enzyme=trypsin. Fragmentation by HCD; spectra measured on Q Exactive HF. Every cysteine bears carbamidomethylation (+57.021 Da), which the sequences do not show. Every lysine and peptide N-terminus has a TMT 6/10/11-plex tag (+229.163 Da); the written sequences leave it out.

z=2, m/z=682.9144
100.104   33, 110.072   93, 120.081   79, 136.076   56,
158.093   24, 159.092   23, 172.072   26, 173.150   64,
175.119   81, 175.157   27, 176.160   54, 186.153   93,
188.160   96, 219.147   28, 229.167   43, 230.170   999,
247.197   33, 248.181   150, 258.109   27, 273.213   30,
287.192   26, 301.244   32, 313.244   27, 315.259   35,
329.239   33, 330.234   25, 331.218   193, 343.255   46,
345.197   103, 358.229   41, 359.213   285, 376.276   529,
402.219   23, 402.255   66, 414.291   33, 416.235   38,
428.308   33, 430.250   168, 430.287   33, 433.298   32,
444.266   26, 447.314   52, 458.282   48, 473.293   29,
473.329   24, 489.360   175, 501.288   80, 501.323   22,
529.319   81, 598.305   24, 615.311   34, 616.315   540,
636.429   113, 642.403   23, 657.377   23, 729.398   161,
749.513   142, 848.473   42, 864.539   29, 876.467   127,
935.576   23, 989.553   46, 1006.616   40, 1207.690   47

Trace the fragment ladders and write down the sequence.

With a charge of 2+, the precursor at m/z 682.9144 amounts to 1363.814 Da as a neutral molecule.

Series: y; read from: C-terminus; start: water plus a proton (19.018):
y1 376.276: +357.258 = K(+229.16)
y2 489.360: +113.084 = L/I
y3 636.429: +147.069 = F
y4 749.513: +113.084 = L/I
y5 864.539: +115.026 = D
y6 935.576: +71.037 = A
y7 1006.616: +71.040 = A
MH+ minus the last y ion: 358.21 = E with the terminal +229.16

b ions, from the N-terminus, starting at a proton (1.007):
b1 359.213: +358.206 = E with the terminal +229.16
b2 430.250: +71.037 = A
b3 501.288: +71.038 = A
b4 616.315: +115.027 = D
b5 729.398: +113.083 = L/I
b6 876.467: +147.069 = F
b7 989.553: +113.086 = L/I
From the end of the b ladder to the whole peptide (MH+, less water): 357.26 = K(+229.16)

The matched sequence, EAADLFIK, has a theoretical mass of 1363.812 Da. Caveat: nothing in these steps tells L from I.

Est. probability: 99%
Matched peaks:
  376.276 y1
  489.360 y2
  636.429 y3
  749.513 y4
  864.539 y5
  935.576 y6
  1006.616 y7
  359.213 b1
  430.250 b2
  501.288 b3
  616.315 b4
  729.398 b5
  876.467 b6
  989.553 b7
  598.305 b4-H2O
  331.218 a1
  402.255 a2
  473.293 a3
  848.473 a6
  258.109 int(AAD)
  120.081 immonium F
  230.170 intact tag